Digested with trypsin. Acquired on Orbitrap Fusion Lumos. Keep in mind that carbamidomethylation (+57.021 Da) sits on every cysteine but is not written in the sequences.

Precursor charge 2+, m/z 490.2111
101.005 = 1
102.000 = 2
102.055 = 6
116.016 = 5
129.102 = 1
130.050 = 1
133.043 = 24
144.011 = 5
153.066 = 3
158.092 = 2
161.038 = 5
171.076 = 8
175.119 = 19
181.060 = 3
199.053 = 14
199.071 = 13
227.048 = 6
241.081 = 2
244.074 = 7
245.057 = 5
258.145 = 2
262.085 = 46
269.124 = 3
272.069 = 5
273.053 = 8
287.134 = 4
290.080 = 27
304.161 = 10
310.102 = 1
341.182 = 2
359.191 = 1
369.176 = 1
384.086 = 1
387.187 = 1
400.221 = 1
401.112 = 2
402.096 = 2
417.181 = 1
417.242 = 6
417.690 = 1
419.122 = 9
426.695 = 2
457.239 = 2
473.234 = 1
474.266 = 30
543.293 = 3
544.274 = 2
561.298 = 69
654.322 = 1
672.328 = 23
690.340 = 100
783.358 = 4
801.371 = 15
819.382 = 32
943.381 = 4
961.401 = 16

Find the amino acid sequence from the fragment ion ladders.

For the precursor at m/z 490.2111 in charge state 2+, the neutral mass is 978.408 Da.

With water plus a proton (19.018) as the starting point, the y ladder from the C-terminus reads:
y1 175.119: +156.101 = R
y2 304.161: +129.042 = E
y3 417.242: +113.081 = L/I
y4 474.266: +57.024 = G
y5 561.298: +87.032 = S
y6 690.340: +129.042 = E
y7 819.382: +129.042 = E
Last y -> MH+ (whole peptide): 160.03 = C(+57.02)

The b series is read from the N-terminus and starts from a proton (1.007):
b2 290.080: +289.073 = perhaps C(+57.02) + E (order unknown)
b3 419.122: +129.042 = E

This spectrum was matched to CEESGLER, which has a computed mass of 978.408 Da. The mass differences alone cannot distinguish L from I.

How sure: 99%
Matched peaks: y1 +R at 175.119 | y2 +E at 304.161 | y3 +L at 417.242 | y4 +G at 474.266 | y5 +S at 561.298 | y6 +E at 690.340 | y7 +E at 819.382 | b2 +CE at 290.080 | b3 +E at 419.122 | y1-NH3 at 158.092 | y2-NH3 at 287.134 | y3-NH3 at 400.221 | y4-NH3 at 457.239 | y5-NH3 at 544.274 | y6-H2O at 672.328 | y7-H2O at 801.371 | b2-H2O at 272.069 | b3-H2O at 401.112 | a1 at 133.043 | a2 at 262.085 | internal-SGL at 258.145 | internal-ESGL at 387.187 | imm E at 102.055